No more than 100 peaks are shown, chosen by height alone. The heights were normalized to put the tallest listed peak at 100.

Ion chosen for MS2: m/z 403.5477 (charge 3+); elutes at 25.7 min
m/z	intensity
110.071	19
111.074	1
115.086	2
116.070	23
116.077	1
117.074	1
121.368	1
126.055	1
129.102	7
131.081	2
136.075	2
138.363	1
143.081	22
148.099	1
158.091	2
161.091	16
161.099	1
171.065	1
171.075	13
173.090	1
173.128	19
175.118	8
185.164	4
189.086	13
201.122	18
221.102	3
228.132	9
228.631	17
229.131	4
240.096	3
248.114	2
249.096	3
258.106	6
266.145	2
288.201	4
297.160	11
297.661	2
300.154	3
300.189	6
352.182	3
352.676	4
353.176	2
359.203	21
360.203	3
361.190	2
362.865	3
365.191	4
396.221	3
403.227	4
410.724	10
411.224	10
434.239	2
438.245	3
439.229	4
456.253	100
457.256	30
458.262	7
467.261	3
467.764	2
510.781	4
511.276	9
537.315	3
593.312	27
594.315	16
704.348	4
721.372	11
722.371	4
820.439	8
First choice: STSLVQHPPSR
Conf.: 99%
Lower-ranked matches: nothing close
Mods: none | Formula: C51H85N17O17 | Mass error: -8.0 ppm | Matched intensity: 79% | Organism: Homo sapiens | Neutral mass: 1207.621 Da | Residues the ladder does not order: S1-T2, P9-S10
Interpreted peaks:
y1 175.118
y3 359.203
y4 456.253
y4++ 228.631
y5 593.312
y5++ 297.160
y6 721.372
y6++ 361.190
y7 820.439
y7++ 410.724
y8++ 467.261
y9++ 510.781
b2 189.086
y1-NH3 158.091
y4-H2O 438.245
y4-NH3 439.229
y6-NH3 704.348
y6-H2O++ 352.182
y6-NH3++ 352.676
b2-H2O 171.075
b3-H2O 258.106
a2 161.091
int SL-CO 173.128
int SL 201.122
int VQ 228.132
int SLV 300.189
int VQH 365.191
immonium H 110.071
immonium H isotope 111.074
y4++ isotope 229.131
y5++ isotope 297.661
y6-NH3++ isotope 353.176
y3 isotope 360.203
y7++ isotope 411.224
y4 isotope 457.256
y4 2nd isotope 458.262
y8++ isotope 467.764
y5 isotope 594.315
y6 isotope 722.371

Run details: The sample was taken from Homo sapiens. MS2 fragmentation method: HCD.